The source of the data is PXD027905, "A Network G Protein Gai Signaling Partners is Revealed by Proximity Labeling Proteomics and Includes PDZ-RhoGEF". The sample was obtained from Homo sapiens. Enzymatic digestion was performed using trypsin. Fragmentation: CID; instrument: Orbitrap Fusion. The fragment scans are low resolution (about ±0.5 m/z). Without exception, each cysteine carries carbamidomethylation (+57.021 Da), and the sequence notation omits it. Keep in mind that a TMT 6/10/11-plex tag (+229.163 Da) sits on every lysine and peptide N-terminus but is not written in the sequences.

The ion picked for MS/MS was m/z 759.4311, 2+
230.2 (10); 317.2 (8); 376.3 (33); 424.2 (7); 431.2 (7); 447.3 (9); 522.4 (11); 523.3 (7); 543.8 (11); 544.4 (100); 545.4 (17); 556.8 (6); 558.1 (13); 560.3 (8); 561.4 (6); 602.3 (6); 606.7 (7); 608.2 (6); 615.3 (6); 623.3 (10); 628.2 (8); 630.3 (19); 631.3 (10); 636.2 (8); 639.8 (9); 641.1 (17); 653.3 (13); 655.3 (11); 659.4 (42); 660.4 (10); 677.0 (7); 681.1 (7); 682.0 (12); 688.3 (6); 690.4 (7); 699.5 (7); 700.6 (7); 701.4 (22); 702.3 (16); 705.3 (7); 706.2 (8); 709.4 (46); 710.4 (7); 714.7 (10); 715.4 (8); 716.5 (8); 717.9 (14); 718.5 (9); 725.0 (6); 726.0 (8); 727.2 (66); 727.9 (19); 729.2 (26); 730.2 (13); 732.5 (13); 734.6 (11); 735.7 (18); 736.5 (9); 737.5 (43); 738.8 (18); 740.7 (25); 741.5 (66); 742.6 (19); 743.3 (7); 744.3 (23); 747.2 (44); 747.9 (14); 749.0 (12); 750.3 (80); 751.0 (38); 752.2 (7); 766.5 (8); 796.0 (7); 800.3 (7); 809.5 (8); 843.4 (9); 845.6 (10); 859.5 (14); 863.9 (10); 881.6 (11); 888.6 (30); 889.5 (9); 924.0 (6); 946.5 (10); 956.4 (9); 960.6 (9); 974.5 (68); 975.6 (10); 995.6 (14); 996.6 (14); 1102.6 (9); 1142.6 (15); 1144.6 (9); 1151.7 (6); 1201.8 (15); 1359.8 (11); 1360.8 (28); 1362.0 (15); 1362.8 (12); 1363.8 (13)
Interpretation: SGPSTVSEPAK (confidence 99%)
Elemental formula: C60[13C]8H114N14[15N]2O22; Precursor mass error: -1.7 ppm; Share of listed intensity explained: 29%; Cleavages seen: 8 of 10; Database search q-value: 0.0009; Taxon: Homo sapiens; Neutral mass: 1516.848 Da
Annotated peaks: b1 at 317.2, y1 at 376.3, y2 at 447.3, y3 at 544.4, y3 iso1 at 545.4, b5 at 659.4, b5 iso1 at 660.4, y5-NH3 at 743.3, prec-H2O(2+) at 750.3, b7 at 845.6, y6 at 859.5, b8-H2O at 956.4, y7 at 960.6, b8 at 974.5, b8 iso1 at 975.6, b10 at 1142.6, y9 at 1144.6, y10 at 1201.8